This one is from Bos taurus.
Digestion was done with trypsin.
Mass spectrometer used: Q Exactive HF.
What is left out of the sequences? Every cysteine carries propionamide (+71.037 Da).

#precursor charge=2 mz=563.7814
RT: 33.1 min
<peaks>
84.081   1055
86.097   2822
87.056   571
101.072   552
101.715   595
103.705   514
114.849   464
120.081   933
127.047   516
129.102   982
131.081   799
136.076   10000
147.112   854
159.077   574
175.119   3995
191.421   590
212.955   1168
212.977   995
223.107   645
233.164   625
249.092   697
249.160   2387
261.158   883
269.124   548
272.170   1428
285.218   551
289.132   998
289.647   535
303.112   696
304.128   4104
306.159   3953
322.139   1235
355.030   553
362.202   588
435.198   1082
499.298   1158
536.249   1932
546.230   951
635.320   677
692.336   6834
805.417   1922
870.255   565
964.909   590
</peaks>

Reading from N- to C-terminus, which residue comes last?
Lysine, written K.

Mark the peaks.
84.081 imm. K-NH3 | 86.097 imm. L/I | 101.072 imm. Q | 129.102 y1-H2O | 131.081 a2 | 136.076 imm. Y | 147.112 y1 | 159.077 b2 | 303.112 int. CQ | 304.128 b3-H2O | 322.139 b3 | 362.202 y3 | 536.249 y4 | 635.320 y5 | 692.336 y6 | 805.417 y7

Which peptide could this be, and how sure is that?
ASYIGVCQSK - 99%

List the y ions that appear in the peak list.
y1, y3, y4, y5, y6 and y7.